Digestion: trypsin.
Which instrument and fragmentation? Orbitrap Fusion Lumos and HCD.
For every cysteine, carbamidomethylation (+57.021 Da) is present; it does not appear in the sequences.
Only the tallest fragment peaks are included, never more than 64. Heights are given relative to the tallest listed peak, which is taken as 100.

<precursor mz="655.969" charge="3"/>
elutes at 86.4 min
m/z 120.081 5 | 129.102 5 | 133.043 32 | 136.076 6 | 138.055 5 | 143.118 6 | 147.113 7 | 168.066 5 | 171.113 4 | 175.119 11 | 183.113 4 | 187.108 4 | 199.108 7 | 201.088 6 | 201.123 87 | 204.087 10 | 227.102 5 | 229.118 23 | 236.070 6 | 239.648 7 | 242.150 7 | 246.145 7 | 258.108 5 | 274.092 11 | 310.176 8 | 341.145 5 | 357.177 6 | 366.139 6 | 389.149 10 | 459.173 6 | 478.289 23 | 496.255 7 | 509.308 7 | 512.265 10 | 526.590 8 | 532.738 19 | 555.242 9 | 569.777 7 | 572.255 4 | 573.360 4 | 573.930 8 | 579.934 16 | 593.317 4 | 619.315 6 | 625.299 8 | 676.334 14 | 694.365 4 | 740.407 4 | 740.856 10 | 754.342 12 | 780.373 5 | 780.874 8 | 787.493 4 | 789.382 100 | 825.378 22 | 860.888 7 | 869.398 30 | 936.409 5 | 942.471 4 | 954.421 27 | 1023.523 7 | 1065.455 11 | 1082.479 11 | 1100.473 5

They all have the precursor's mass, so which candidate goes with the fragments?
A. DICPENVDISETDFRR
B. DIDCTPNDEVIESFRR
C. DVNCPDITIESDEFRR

A = DICPENVDISETDFRR. b and y ion matches: 15 for A, 6 for B and 3 for C.

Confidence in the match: firm
Fragment matches: 789.382 is y13^2, 201.123 is a2, 133.043 is Imm-C(cam), 869.398 is y14^2, 478.289 is y3, 229.118 is b2, 579.934 is y14^3, 676.334 is y11^2, 175.119 is y1, 740.856 is y12^2, 512.265 is y8^2, 389.149 is b3, 555.242 is int. PENVD, 526.590 is y13^3, 780.874 is y13-NH3^2, 199.108 is int. PE-CO, 239.648 is y3^2, 860.888 is y14-NH3^2, 1023.523 is y8, 569.777 is y9^2, 619.315 is y10^2, 120.081 is Imm-F, 780.373 is y13-H2O^2, 341.145 is int. PEN, 227.102 is int. PE, 593.317 is y4, 694.365 is y5